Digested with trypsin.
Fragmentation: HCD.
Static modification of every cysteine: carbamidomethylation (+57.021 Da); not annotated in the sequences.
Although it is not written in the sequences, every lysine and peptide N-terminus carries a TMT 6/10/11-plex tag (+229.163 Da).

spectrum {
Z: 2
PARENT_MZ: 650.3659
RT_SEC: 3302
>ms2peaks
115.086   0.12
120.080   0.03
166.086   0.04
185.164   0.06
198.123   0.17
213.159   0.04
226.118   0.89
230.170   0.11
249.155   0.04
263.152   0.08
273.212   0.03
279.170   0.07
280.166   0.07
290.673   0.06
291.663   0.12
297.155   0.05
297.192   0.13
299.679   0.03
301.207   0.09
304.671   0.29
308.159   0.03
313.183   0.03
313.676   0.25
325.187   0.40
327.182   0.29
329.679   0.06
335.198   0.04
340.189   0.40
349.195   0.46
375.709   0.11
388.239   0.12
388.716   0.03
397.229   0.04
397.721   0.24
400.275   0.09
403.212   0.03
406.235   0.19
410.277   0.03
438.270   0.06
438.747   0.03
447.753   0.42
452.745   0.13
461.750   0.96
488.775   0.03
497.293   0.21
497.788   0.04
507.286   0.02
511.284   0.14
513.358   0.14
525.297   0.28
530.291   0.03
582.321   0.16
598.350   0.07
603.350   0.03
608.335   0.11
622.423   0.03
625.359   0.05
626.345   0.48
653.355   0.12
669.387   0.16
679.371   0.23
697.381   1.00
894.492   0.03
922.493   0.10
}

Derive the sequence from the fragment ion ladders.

The neutral mass calculated from the precursor m/z 650.3659 and charge 2+ is 1298.717 Da.

Take water plus a proton (19.018) as the start and read the y series from the C-terminus:
y1 166.086: +147.068 = F
y2 279.170: +113.084 = L/I
y ion 603.350: +324.180 = a gap that this step does not resolve
How far from the last y ion to MH+? 696.37 = a gap that this step does not resolve

b ladder from the N-terminus, baseline proton = 1.007:
b1 301.207: +300.200 = A with the terminal +229.16
b2 388.239: +87.032 = S
b3 525.297: +137.058 = H
b4 626.345: +101.048 = T
b5 697.381: +71.036 = A
b7 922.493: +225.112 = possibly P + Q (order not shown)
Last b ion to MH+ minus water: 359.22 = a gap that this step does not resolve

b 922.493 plus y 279.170 differs from the neutral mass plus two protons by 99.07 = V

These singly charged ions give only part of the sequence: ASHTA<225.112>VLF. I and L are not distinguished.

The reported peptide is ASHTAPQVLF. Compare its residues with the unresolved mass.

225.112: PQ, 225.111 by calculation
Calculated mass 1298.719 Da; observed 1298.717 Da.

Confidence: secure, 99%
Fragment matches: 120.080: Imm-F, 166.086: y1, 185.164: internal-VL-CO, 198.123: internal-PQ-CO, 213.159: internal-VL, 226.118: internal-PQ, 230.170: whole tag, 273.212: a1, 279.170: y2, 297.155: internal-APQ, 301.207: b1, 325.187: internal-PQV, 340.189: b5-H2O²⁺, 349.195: b5²⁺, 388.239: b2, 388.716: b6-H2O²⁺, 397.721: b6²⁺, 438.270: internal-PQVL, 452.745: b7-H2O²⁺, 461.750: b7²⁺, 507.286: b3-H2O, 511.284: b8²⁺, 525.297: b3, 598.350: a4, 603.350: y5, 608.335: b4-H2O, 626.345: b4, 669.387: a5, 679.371: b5-H2O, 697.381: b5, 894.492: a7, 922.493: b7